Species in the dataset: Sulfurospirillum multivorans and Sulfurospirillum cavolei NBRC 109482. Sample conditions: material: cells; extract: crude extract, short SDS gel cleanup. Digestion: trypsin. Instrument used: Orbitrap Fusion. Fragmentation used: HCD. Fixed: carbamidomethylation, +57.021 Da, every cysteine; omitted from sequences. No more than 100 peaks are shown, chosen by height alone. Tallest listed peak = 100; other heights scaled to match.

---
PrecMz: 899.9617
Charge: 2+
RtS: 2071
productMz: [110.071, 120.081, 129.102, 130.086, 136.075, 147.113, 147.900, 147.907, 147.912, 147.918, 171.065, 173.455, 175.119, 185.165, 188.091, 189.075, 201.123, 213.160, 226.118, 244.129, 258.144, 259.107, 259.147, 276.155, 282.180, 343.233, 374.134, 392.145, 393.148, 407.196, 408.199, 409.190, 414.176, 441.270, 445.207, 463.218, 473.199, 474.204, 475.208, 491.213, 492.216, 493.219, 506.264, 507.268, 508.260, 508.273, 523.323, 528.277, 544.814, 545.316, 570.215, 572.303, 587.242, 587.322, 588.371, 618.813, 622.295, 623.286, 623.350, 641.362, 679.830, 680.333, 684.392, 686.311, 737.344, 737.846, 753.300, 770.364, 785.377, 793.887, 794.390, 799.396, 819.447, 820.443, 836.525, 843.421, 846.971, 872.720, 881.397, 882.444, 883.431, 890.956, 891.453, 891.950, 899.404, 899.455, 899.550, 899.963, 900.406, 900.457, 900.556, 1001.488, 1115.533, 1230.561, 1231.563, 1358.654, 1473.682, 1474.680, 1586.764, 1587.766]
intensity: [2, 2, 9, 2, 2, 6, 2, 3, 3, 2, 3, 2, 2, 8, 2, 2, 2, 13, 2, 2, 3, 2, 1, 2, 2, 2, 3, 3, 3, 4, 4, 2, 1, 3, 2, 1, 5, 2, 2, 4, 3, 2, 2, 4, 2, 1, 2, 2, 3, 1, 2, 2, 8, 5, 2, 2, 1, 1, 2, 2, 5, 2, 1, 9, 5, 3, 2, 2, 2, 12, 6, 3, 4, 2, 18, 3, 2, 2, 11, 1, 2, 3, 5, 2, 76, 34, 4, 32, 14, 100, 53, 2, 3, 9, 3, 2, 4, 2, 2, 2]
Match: IVIDKDNTTIVNGN(-17.03)GDK
Match probability: 0.65
Next best: IVIDKDNTTIVN(-17.03)GNGDK, probability 0.05
Too few site-determining ions to place the modification firmly.
Observed mass: 1797.909 Da
Fragment matches (first sequence): y1 (147.11), y5 (473.20), y6 (587.24), y7 (686.31), y8 (799.40), y10 (1001.49), y11 (1115.53), y12 (1230.56), y13 (1358.65), y13++ (679.83), y14 (1473.68), y14++ (737.34), y15 (1586.76), y15++ (793.89), y16++ (843.42), b2 (213.16), b4 (441.27), b6 (684.39), y1-H2O (129.10), y1-NH3 (130.09), y2-H2O (244.13), y6-NH3 (570.22), y15-NH3++ (785.38), a2 (185.17), p-H2O++ (890.96), p-NH3++ (891.45), p++ (899.96), y5 isotope (474.20), y13++ isotope (680.33), y14++ isotope (737.85), y15++ isotope (794.39), p-NH3++ isotope (891.95), y12 isotope (1231.56), y14 isotope (1474.68), y15 isotope (1587.77)